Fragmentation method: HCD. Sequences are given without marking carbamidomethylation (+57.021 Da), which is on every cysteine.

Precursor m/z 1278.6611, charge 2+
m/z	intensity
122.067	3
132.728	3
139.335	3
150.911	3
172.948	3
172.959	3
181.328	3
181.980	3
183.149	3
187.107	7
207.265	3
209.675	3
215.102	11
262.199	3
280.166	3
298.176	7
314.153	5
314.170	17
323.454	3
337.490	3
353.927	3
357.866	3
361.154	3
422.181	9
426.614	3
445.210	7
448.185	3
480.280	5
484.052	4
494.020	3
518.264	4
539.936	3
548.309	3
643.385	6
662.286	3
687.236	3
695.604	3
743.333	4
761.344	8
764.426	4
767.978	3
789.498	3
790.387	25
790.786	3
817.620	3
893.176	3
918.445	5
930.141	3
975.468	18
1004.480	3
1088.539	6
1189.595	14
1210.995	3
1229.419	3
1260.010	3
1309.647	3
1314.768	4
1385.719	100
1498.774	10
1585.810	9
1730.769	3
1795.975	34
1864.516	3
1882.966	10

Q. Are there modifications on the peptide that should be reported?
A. No, nothing to report.

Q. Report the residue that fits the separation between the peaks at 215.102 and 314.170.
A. The spacing comes out at 99.068. That corresponds to valine (V), residue mass 99.068.

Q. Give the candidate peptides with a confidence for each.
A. DVVMTQSPLSLPVTLGQPASISCR (prob. 99%)

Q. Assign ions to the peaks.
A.
187.107  a_2+
215.102  b_2+
280.166  int(SPL-H2O)
298.176  int(SPL)
314.170  b_3+
361.154  int(MTQ)
422.181  y_3+
445.210  b_4+
448.185  int(MTQS)
743.333  b_7-H2O+
761.344  b_7+
790.387  y_7+
918.445  y_8+
975.468  y_9+
1088.539  y_10+
1189.595  y_11+
1385.719  y_13+
1795.975  y_17+

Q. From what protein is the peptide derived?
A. Immunoglobulin kappa variable 2D-30 (IGKV2D-30, A0A075B6S6), residues 21 to 44 (other genes whose proteins hold it: 1).

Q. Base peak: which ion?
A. The ion y_13+ gives the peak at m/z 1385.719; it corresponds to the last 13 residues (PVTLGQPASISCR), charge 1+.

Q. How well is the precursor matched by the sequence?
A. Calculated m/z: 1278.6616; error: -0.4 ppm.

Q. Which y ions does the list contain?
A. y3, y7, y8, y9, y10, y11, y13 and y17.